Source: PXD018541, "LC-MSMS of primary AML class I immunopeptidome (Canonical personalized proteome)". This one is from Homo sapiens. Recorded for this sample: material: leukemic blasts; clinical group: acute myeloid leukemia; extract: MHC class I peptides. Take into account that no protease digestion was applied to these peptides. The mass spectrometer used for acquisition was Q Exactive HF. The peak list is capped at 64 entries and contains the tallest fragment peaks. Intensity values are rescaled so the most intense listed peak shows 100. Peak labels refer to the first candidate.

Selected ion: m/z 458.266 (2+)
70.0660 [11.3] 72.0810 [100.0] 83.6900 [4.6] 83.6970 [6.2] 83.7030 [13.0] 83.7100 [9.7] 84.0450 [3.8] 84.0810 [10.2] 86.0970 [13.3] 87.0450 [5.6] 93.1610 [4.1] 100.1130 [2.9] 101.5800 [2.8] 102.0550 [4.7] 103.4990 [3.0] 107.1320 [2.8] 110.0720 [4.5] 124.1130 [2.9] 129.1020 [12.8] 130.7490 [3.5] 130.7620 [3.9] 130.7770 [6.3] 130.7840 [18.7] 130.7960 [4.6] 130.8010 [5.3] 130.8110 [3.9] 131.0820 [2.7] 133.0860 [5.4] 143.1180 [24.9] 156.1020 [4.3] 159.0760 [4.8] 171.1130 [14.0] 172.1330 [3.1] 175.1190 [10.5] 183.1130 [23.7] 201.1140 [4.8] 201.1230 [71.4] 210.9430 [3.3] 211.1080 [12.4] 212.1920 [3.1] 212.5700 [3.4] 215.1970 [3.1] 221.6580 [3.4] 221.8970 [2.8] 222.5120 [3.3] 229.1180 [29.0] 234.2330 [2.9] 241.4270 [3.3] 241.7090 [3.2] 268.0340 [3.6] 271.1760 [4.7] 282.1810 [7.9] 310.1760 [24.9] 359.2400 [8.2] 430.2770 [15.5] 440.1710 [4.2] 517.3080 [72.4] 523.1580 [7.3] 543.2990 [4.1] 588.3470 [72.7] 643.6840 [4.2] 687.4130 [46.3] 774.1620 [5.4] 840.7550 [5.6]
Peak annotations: 175.1190 (y1) | 359.2400 (y3) | 430.2770 (y4) | 517.3080 (y5) | 588.3470 (y6) | 687.4130 (y7) | 229.1180 (b2) | 271.1760 (y2-NH3) | 211.1080 (b2-H2O) | 310.1760 (b3-H2O) | 102.0550 (a1) | 201.1230 (a2) | 131.0820 (internal-AS-CO) | 143.1180 (internal-VA-CO) | 159.0760 (internal-AS) | 171.1130 (internal-VA) | 72.0810 (immonium V) | 84.0450 (immonium E-H2O) | 86.0970 (immonium L/I)
Leading candidate: EVVASAALR
Estimated probability: 99%
Other possibilities: none
Theoretical neutral mass: 914.5185 Da | Share of listed intensity explained: 68% | Cleavages seen: 6 of 8 | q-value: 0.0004 | Source protein: Vacuolar protein sorting-associated protein 51 homolog (VPS51, Q9UID3) | Organism: Homo sapiens | Neutral mass: 914.517 Da | Residues whose order the peaks leave open: E1-V2, A7-L8